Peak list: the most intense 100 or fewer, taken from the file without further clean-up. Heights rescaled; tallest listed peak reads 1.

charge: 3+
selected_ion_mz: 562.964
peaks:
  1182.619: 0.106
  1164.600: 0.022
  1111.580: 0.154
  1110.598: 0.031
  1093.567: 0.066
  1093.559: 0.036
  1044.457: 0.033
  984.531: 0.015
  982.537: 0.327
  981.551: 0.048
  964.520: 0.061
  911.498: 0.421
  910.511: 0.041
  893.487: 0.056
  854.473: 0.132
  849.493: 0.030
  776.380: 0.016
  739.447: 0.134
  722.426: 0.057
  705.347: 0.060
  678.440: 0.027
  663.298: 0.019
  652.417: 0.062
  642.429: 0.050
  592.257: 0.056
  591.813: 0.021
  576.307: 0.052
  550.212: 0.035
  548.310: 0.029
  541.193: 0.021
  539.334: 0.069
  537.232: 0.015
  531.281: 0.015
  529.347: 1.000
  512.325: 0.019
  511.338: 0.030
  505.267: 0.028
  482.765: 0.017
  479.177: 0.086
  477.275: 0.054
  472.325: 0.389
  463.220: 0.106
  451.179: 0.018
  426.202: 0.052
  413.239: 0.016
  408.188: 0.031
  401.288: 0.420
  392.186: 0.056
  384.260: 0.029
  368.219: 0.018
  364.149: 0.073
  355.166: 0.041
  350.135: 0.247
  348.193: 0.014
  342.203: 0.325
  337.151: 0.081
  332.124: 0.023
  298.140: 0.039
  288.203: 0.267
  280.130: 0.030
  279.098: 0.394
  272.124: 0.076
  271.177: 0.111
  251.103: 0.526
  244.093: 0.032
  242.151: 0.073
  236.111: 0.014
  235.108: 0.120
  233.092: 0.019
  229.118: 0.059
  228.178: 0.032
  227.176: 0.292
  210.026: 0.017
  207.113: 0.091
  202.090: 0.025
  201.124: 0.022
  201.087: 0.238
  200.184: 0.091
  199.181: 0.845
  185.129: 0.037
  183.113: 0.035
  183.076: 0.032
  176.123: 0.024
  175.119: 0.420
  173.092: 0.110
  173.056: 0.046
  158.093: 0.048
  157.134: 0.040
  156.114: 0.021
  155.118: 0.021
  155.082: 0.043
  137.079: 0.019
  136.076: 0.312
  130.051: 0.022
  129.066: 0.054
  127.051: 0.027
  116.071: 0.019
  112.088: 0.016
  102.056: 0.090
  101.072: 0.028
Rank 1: LLDYAEAGDN[Ammonia-loss]IGALLR
Match confidence: 75%
Annotated peaks: 175.119 (y1+) | 288.203 (y2+) | 401.288 (y3+) | 472.325 (y4+) | 529.347 (y5+) | 642.429 (y6+) | 739.447 (y7+) | 854.473 (y8+) | 911.498 (y9+) | 982.537 (y10+) | 1111.580 (y11+) | 1182.619 (y12+) | 591.813 (y12++) | 227.176 (b2+) | 342.203 (b3+) | 505.267 (b4+) | 576.307 (b5+) | 705.347 (b6+) | 776.380 (b7+) | 158.093 (y1-NH3+) | 271.177 (y2-NH3+) | 384.260 (y3-NH3+) | 512.325 (y5-NH3+) | 722.426 (y7-NH3+) | 893.487 (y9-H2O+) | 964.520 (y10-H2O+) | 482.765 (y10-H2O++) | 1093.567 (y11-H2O+) | 1164.600 (y12-H2O+) | 199.181 (a2+) | 477.275 (a4+) | 548.310 (a5+) | 101.072 (int(AG-CO)) | 129.066 (int(AG)) | 157.134 (int(AL-CO)) | 173.056 (int(GD)) | 173.092 (int(AE-CO)) | 183.076 (int(AE-H2O)) | 185.129 (int(AL)) | 201.087 (int(AE)) | 201.124 (int(LD-CO)) | 207.113 (int(YA-CO)) | 229.118 (int(LD)) | 235.108 (int(YA)) | 242.151 (int(IGA)) | 244.093 (int(AGD)) | 251.103 (int(DY-CO)) | 272.124 (int(AEA)) | 279.098 (int(DY)) | 350.135 (int(DYA)) | 364.149 (int(YAE)) | 392.186 (int(LDY)) | 463.220 (int(LDYA)) | 479.177 (int(DYAE)) | 102.056 (immonium E) | 112.088 (immonium R-NH3) | 136.076 (immonium Y) | 137.079 (immonium Y isotope) | 176.123 (y1+ isotope) | 200.184 (a2+ isotope) | 202.090 (int(AE) isotope) | 228.178 (b2+ isotope) | 236.111 (int(YA) isotope)

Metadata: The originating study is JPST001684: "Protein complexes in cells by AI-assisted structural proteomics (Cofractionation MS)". The sample originates from Bacillus subtilis subsp. subtilis str. 168. Experimental condition: strain: 168. Digestion: trypsin. The peptides were measured on Q Exactive.